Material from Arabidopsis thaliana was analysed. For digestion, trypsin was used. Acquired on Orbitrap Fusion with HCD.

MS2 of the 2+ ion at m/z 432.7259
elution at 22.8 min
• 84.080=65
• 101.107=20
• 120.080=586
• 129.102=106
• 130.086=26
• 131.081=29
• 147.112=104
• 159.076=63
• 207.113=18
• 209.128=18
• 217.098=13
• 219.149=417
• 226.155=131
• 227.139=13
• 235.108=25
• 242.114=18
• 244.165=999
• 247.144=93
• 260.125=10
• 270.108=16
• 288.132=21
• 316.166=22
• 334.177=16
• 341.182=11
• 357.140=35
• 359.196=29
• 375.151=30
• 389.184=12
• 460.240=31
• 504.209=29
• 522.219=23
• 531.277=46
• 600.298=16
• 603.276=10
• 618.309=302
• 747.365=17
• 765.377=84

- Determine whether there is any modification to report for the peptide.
  Nope.

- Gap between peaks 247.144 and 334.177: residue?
  That is a gap of 87.033, so it matches serine (S) (residue mass 87.032).

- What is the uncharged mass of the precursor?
  863.437 Da, the result of (m/z minus 1.00728) times 2.

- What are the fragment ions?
  147.11 y1 +K
244.17 y2 +P
359.20 y3 +D
460.24 y4 +T
531.28 y5 +A
618.31 y6 +S
765.38 y7 +F
247.14 b2 +VF
334.18 b3 +S
129.10 y1-H2O
130.09 y1-NH3
226.16 y2-H2O
227.14 y2-NH3
341.18 y3-H2O
600.30 y6-H2O
747.37 y7-H2O
316.17 b3-H2O
603.28 b6-H2O
219.15 a2
131.08 int SA-CO
159.08 int SA
207.11 int FS-CO
217.10 int FS-H2O
235.11 int FS
242.11 int SAT-H2O
260.13 int SAT
375.15 int SATD
84.08 imm K-NH3
101.11 imm K
120.08 imm F

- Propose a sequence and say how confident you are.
  VFSATDPK
Certainty: 0.99

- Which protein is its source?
  Aquaporin PIP2-2 (PIP2-2, P43287), residues 183 to 190 (shared; other genes: 15).

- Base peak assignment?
  Ion y2 is the peak at m/z 244.165: the last 2 residues (PK), charge 1+.

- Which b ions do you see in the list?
  b2 and b3.

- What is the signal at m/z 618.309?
  Peak m/z 618.309 -> y6: the last 6 residues (SATDPK), charge 1+.